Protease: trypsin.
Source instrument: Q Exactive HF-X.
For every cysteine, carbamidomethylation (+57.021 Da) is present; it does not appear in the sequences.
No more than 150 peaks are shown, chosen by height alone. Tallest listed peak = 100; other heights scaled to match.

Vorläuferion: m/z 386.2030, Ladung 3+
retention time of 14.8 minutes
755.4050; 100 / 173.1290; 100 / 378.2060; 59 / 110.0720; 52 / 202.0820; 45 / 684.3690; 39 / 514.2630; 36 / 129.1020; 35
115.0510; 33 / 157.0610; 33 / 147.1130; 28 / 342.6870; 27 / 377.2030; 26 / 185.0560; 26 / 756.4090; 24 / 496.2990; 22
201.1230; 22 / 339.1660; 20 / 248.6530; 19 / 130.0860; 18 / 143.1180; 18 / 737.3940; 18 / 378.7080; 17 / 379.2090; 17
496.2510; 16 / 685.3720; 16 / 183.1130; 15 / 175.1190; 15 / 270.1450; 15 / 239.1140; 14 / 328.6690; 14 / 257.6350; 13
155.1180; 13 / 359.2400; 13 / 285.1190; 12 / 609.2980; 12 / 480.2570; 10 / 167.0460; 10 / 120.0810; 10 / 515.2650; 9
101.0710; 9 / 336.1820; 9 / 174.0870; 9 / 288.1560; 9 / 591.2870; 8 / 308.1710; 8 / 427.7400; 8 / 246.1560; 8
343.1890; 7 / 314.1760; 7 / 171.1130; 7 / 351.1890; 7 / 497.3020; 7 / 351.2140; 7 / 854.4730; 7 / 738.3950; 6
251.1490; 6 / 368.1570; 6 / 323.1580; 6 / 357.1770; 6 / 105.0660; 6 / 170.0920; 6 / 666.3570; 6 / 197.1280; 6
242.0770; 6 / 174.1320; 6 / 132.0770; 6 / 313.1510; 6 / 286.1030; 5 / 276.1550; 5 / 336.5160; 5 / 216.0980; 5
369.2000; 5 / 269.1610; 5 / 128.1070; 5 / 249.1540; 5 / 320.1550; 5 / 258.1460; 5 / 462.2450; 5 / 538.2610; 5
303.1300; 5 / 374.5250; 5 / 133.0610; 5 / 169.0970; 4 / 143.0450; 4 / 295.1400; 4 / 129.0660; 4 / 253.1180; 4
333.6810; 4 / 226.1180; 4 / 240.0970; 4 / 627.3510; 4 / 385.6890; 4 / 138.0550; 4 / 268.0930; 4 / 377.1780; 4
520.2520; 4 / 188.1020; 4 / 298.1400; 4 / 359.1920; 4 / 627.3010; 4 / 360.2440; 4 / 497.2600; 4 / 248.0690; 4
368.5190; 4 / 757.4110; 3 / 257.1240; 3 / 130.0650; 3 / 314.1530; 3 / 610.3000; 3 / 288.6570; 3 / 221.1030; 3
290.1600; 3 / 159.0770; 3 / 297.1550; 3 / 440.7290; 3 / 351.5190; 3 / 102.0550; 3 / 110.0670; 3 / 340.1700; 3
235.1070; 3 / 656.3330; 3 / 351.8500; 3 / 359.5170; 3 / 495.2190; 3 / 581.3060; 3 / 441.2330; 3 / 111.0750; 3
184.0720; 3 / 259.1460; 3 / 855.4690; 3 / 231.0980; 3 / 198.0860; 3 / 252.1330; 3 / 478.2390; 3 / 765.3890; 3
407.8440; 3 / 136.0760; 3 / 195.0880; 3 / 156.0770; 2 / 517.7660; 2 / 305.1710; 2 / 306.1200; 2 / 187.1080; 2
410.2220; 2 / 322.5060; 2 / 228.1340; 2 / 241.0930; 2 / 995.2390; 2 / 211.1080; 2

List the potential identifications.
SNTVAGIHTEK (99%)

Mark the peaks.
147.1130 y1; 276.1550 y2; 377.2030 y3; 514.2630 y4; 257.6350 y4++; 627.3510 y5; 314.1760 y5++; 684.3690 y6; 342.6870 y6++; 755.4050 y7; 378.2060 y7++; 854.4730 y8; 427.7400 y8++; 202.0820 b2; 303.1300 b3; 129.1020 y1-H2O; 130.0860 y1-NH3; 258.1460 y2-H2O; 359.1920 y3-H2O; 496.2510 y4-H2O; 305.1710 y5-H2O++; 666.3570 y6-H2O; 333.6810 y6-H2O++; 737.3940 y7-H2O; 369.2000 y7-H2O++; 184.0720 b2-H2O; 185.0560 b2-NH3; 285.1190 b3-H2O; 286.1030 b3-NH3; 174.0870 a2; 101.0710 internal-AG-CO; 129.0660 internal-AG; 143.1180 internal-VA-CO; 171.1130 internal-VA; 173.1290 internal-TV-CO; 183.1130 internal-TV-H2O; 188.1020 internal-NT-CO; 198.0860 internal-NT-H2O; 201.1230 internal-TV; 216.0980 internal-NT; 221.1030 internal-HT-H2O; 228.1340 internal-VAG; 231.0980 internal-TE; 239.1140 internal-HT; 251.1490 internal-IH; 308.1710 internal-GIH; 368.1570 internal-HTE; 379.2090 internal-AGIH; 102.0550 imm(E); 110.0720 imm(H); 111.0750 imm(H) isotope; 174.1320 internal-TV-CO isotope; 343.1890 y6++ isotope; 378.7080 y7++ isotope; 515.2650 y4 isotope; 685.3720 y6 isotope; 738.3950 y7-H2O isotope; 756.4090 y7 isotope; 757.4110 y7 2nd isotope; 855.4690 y8 isotope

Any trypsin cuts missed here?
Zero.

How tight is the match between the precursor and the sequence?
The theoretical value, m/z 386.2034, yields a relative error of -1.1 ppm.

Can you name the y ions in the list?
y1, y2, y3, y4, y5, y6, y7 and y8.

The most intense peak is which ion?
The ion y7 gives the peak at m/z 755.4050; it corresponds to the last 7 residues (AGIHTEK), charge 1+.